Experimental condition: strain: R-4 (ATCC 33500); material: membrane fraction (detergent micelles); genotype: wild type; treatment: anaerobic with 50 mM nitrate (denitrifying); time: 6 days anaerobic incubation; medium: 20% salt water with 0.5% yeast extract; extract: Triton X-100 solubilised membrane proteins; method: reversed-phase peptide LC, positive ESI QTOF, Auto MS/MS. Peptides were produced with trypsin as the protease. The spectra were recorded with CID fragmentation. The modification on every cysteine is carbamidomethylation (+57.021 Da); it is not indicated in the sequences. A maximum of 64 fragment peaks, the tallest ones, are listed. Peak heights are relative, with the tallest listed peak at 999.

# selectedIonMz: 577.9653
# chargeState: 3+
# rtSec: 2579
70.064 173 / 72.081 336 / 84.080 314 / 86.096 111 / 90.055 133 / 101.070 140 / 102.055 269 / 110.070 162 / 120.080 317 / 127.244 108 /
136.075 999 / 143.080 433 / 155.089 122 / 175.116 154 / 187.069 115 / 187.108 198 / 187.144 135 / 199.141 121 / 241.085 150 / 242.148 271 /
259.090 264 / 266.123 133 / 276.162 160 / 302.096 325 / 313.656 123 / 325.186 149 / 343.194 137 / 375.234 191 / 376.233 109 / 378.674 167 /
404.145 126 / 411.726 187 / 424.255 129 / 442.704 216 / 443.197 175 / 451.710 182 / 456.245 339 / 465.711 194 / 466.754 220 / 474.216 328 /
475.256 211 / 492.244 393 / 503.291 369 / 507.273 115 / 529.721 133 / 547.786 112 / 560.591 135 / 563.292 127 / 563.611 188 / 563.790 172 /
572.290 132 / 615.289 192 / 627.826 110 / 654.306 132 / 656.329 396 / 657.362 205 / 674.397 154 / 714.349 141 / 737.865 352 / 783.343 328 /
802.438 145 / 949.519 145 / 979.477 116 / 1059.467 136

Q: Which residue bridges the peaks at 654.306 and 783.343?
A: gap=129.037; residue=glutamate (E); residue mass=129.043

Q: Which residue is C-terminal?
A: Residue: arginine (R).

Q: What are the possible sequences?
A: SMHQGIEFQK(+43.01)QVTR [0.90]

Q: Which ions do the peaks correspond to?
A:
* 175.12 = y1
* 276.16 = y2
* 375.23 = y3
* 503.29 = y4
* 674.40 = y5
* 802.44 = y6
* 949.52 = y7
* 475.26 = y7++
* 654.31 = b6
* 783.34 = b7
* 465.71 = b8++
* 615.29 = b10++
* 657.36 = y5-NH3
* 466.75 = y7-NH3++
* 572.29 = prec-NH3+++
* 72.08 = Imm-V
* 86.10 = Imm-L/I
* 101.07 = Imm-Q
* 102.06 = Imm-E
* 110.07 = Imm-H
* 120.08 = Imm-F

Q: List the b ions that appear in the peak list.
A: b6, b7, b8 and b10.